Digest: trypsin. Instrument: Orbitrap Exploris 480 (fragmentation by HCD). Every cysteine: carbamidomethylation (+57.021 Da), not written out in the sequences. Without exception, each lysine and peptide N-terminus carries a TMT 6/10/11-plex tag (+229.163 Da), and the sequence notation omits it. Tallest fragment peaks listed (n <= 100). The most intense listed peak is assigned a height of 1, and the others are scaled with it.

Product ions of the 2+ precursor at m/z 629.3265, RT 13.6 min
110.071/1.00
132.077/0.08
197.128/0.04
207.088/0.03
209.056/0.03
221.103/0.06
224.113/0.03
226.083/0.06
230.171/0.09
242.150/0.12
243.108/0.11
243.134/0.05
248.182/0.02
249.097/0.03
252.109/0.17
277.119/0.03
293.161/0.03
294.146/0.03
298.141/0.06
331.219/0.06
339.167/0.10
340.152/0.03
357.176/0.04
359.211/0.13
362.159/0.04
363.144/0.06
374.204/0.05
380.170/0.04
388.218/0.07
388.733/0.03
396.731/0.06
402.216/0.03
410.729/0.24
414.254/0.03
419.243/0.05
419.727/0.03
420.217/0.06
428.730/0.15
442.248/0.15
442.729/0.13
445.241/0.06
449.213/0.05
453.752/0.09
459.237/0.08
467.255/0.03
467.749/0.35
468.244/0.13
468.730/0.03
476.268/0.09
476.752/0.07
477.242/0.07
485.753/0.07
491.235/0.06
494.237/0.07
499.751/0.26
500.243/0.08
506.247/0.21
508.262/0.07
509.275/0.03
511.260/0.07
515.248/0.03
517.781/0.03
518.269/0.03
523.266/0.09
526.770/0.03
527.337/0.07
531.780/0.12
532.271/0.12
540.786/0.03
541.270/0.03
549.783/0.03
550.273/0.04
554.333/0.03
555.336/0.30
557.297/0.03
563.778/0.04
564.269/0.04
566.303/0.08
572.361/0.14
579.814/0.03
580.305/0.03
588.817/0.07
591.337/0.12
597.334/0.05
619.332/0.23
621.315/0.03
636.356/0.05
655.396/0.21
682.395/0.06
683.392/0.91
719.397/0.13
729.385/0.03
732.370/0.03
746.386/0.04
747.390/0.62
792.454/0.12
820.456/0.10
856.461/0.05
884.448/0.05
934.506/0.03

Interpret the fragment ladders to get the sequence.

The neutral mass calculated from the precursor m/z 629.3265 and charge 2+ is 1256.638 Da.

b ions: N-terminus first, starting mass one proton (1.007):
b1 359.211: +358.204 = E with the terminal +229.16
b2 506.247: +147.036 = M(+15.99)
b3 619.332: +113.085 = L/I
b4 747.390: +128.058 = Q
b5 884.448: +137.058 = H
From: last b ion; to: whole peptide (MH+ - H2O); difference: 355.19 = a stretch that the mass alone does not identify

What the steps support is EM[+15.9949]LQH{355.19}; they leave the rest open. Read L as L or I.

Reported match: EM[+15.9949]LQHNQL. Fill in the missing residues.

NQL weighs 355.186, for the gap of 355.19.
Calculated mass 1256.639 Da; observed 1256.638 Da.

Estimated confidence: 99%
Peak labels:
Imm-H: 110.07
intact tag: 230.17
y(2)-H2O: 242.15
y(2)-NH3: 243.13
a(1): 331.22
y(3)-NH3: 357.18
b(1): 359.21
y(3): 374.20
int(QHN): 380.17
b(2)-CH4SO: 442.25
b(5) 2+: 442.73
b(6)-NH3 2+: 491.24
y(4)-NH3: 494.24
b(6) 2+: 499.75
b(2): 506.25
y(4): 511.26
b(3)-CH4SO: 555.34
b(7) 2+: 563.78
a(3): 591.34
b(3): 619.33
b(4)-CH4SO: 683.39
a(4): 719.40
b(4)-H2O: 729.39
b(4): 747.39
b(5)-CH4SO: 820.46
b(5): 884.45